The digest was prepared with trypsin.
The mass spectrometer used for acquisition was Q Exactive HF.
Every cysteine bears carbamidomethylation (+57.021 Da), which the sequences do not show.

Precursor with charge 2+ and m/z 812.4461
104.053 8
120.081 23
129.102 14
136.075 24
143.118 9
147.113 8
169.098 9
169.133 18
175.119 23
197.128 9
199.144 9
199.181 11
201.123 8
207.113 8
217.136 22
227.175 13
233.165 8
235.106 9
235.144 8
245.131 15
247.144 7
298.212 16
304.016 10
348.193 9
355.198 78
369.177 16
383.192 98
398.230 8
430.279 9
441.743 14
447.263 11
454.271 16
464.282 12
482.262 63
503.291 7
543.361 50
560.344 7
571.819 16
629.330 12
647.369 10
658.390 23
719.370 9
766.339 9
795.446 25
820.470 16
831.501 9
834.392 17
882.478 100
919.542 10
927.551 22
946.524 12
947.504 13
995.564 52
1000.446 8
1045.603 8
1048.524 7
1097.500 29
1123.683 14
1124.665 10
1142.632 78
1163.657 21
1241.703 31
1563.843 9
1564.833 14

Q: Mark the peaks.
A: y1 at 175.119, y4 at 430.279, y5 at 543.361, y6 at 658.390, y7 at 795.446, y7++ at 398.230, y8 at 882.478, y8++ at 441.743, y9 at 995.564, y10 at 1142.632, y10++ at 571.819, y11 at 1241.703, b4 at 383.192, b5 at 482.262, b6 at 629.330, a4 at 355.198, int. VV at 199.144, int. IS at 201.123, int. VF at 247.144, int. FIS at 348.193, int. VFIS at 447.263, F immonium at 120.081

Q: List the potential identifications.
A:
1. [Gln->pyro-Glu]-QSAIVFISHDLGVVR (99%)

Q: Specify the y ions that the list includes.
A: y1, y4, y5, y6, y7, y8, y9, y10 and y11.

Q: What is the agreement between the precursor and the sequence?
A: The error is -0.2 ppm, given a calculated m/z of 812.4463.